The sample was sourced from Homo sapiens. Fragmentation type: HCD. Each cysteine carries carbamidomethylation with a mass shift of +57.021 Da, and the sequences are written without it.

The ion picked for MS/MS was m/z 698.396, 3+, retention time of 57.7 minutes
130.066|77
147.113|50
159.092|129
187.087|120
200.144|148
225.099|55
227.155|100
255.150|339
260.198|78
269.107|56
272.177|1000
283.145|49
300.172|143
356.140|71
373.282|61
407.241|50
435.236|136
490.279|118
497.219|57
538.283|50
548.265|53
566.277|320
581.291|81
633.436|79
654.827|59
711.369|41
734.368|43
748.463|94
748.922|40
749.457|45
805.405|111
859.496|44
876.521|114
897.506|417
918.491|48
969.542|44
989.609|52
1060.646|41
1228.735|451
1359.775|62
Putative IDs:
#1 WIPLSHMPAALQDFLLLK	0.99
Molecular formula: C101H157N23O23S; Theoretical neutral mass: 2092.1543 Da; Protein match: Dehydrogenase/reductase SDR family member 9 (DHRS9, Q9BPW9); Protein's organism: Homo sapiens; Measured neutral mass: 2092.166 Da; Stretches of unproven order: W1-I2, P3-S5, P8-A9, F14-L15
What each peak is:
147.113	y1
159.092	W immonium
225.099	int SH
260.198	y2
269.107	int HM
272.177	a2
300.172	b2
356.140	int SHM
373.282	y3
435.236	int PLSH
566.277	int PLSHM
633.436	y5
748.463	y6
748.922	y13++
859.496	y7-NH3
876.521	y7
897.506	y16++
989.609	y8
1060.646	y9
1228.735	y11
1359.775	y12